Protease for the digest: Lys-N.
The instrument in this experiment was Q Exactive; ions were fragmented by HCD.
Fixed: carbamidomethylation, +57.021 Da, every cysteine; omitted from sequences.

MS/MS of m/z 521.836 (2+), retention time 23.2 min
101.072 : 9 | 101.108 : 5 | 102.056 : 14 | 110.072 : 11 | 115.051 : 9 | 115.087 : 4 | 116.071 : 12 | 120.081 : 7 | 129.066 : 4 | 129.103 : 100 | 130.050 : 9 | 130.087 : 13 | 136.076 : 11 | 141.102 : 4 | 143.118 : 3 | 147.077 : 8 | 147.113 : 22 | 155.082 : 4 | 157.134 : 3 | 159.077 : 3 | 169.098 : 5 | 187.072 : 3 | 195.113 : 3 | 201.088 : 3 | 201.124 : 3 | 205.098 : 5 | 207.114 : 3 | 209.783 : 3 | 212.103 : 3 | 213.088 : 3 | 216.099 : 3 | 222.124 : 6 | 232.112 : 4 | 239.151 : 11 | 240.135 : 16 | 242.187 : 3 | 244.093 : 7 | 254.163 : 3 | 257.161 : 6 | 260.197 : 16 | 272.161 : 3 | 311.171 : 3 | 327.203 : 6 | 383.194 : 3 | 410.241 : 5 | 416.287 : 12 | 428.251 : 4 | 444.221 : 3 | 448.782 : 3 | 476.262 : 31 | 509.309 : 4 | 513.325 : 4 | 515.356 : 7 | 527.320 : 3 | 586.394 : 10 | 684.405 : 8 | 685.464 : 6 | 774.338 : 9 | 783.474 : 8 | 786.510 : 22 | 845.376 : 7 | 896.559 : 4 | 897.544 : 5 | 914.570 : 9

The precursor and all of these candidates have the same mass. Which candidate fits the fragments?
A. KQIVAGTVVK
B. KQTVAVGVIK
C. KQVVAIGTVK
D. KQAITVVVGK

B

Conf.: 0.99
Assignments: 147.113: y1 | 260.197: y2 | 416.287: y4 | 515.356: y5 | 586.394: y6 | 685.464: y7 | 786.510: y8 | 914.570: y9 | 257.161: b2 | 684.405: b7 | 783.474: b8 | 896.559: b9 | 448.782: b9++ | 129.103: y1-H2O | 130.087: y1-NH3 | 242.187: y2-H2O | 897.544: y9-NH3 | 239.151: b2-H2O | 240.135: b2-NH3 | 101.108: a1 | 513.325: precursor-NH3++ | 272.161: int(TVA) | 327.203: int(VAVG) | 101.072: imm Q